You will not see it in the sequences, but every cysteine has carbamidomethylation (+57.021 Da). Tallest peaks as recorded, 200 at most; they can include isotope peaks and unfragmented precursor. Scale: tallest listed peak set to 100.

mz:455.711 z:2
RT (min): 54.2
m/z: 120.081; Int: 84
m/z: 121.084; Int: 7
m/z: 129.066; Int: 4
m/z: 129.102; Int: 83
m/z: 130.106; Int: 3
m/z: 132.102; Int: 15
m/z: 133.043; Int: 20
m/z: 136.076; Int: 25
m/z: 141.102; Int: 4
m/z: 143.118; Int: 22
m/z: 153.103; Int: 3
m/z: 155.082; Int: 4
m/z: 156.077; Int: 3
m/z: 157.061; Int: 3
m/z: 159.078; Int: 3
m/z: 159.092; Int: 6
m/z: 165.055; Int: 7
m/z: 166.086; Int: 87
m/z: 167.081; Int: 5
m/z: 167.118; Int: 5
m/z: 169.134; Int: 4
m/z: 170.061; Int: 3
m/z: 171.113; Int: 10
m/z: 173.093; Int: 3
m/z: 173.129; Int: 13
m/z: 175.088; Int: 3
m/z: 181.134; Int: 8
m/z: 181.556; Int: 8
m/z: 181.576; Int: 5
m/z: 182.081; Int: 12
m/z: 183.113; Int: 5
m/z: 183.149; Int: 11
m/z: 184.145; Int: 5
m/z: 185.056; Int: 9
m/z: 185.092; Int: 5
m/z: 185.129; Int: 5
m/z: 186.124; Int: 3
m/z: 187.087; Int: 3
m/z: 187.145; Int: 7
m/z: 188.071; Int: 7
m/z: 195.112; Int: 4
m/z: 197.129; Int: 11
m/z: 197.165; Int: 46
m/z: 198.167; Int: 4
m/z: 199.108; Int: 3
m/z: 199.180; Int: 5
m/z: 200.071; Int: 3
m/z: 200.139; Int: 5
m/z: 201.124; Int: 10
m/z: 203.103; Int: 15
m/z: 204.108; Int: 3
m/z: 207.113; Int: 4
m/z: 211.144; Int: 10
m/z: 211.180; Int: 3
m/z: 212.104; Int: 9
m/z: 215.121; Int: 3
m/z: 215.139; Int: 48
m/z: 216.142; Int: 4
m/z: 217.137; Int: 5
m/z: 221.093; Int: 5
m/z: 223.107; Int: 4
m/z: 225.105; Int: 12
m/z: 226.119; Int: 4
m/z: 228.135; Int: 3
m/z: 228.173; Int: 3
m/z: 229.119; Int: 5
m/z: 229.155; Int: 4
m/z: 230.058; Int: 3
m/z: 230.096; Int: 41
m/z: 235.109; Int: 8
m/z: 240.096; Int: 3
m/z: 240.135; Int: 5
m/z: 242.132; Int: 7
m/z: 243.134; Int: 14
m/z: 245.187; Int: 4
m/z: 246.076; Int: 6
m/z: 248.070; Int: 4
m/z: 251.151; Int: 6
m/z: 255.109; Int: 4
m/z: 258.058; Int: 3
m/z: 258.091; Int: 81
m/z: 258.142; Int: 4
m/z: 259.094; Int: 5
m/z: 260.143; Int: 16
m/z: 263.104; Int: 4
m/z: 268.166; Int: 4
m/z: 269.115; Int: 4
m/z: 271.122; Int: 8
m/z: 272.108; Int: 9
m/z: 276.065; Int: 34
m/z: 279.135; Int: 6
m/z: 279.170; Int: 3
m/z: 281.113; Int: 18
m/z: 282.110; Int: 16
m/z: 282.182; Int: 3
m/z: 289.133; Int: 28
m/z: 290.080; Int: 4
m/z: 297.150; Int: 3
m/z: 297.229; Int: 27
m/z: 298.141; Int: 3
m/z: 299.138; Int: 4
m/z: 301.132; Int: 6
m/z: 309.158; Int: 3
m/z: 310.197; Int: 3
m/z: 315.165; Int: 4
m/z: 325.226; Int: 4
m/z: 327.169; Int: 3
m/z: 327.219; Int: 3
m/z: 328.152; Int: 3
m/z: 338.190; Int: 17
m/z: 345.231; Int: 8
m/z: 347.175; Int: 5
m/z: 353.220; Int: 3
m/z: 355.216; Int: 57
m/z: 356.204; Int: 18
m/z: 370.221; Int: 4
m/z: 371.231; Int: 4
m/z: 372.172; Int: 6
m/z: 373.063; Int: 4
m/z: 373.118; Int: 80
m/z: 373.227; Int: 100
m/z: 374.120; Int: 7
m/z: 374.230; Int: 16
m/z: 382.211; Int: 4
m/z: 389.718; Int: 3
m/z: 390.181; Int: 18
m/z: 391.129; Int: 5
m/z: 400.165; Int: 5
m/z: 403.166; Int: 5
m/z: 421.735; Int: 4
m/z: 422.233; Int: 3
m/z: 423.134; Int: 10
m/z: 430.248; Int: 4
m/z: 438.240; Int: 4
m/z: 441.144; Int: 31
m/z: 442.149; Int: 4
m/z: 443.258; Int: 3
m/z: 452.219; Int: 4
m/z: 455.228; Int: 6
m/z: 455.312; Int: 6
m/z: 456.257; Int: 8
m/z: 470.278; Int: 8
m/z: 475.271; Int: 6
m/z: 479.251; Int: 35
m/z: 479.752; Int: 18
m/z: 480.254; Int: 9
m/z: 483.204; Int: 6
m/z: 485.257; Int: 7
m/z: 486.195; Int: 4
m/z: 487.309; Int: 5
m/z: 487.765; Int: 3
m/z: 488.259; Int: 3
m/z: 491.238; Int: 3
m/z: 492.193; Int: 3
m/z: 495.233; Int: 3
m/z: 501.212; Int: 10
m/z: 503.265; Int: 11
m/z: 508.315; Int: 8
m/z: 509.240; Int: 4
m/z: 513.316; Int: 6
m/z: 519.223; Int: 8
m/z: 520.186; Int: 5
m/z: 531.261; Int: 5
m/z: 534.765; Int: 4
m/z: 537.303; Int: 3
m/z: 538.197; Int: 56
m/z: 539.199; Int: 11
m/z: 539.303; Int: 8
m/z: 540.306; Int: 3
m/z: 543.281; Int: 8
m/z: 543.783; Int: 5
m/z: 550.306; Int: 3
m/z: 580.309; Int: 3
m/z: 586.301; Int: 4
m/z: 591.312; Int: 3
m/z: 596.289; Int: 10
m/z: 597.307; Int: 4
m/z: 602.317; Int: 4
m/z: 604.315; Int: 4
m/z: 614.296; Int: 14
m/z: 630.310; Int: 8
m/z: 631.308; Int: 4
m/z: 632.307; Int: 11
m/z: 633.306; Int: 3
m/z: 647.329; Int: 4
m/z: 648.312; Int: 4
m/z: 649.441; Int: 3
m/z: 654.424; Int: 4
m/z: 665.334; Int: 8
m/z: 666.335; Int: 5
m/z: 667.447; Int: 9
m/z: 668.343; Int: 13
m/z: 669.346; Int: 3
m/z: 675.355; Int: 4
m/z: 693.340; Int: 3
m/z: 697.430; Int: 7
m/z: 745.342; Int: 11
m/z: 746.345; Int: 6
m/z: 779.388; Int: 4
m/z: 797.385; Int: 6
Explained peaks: 120.081 is imm. F, 121.084 is imm. F 13C, 133.043 is imm. C(cam), 166.086 is y1, 242.132 is b2-18, 260.143 is b2, 263.104 is y2-18, 281.113 is y2, 345.231 is a3, 355.216 is b3-18, 356.204 is b3-17, 373.118 is int(PCD), 373.227 is b3, 374.120 is int(PCD) 13C, 374.230 is b3 13C, 423.134 is y3-18, 441.144 is y3, 442.149 is y3 13C, 470.278 is b4, 520.186 is y4-18, 538.197 is y4, 539.199 is y4 13C, 602.317 is a5, 630.310 is b5, 631.308 is b5 13C, 745.342 is b6, 746.345 is b6 13C
Ranked matches:
  KMIPCDF - 0.99
Chemical formula: C40H63N9O11S2
Theoretical neutral mass: 909.4088 Da
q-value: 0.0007
Source protein: Glucose-6-phosphate isomerase (GPI, P06744)
Measured neutral mass: 909.407 Da
Specificity: one end was not made by the enzyme
Order not shown by the fragments: K1-M2

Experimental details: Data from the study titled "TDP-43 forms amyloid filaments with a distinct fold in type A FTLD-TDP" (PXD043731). Source species: Homo sapiens. The digesting enzyme was chymotrypsin. Acquisition: HCD on Orbitrap Eclipse.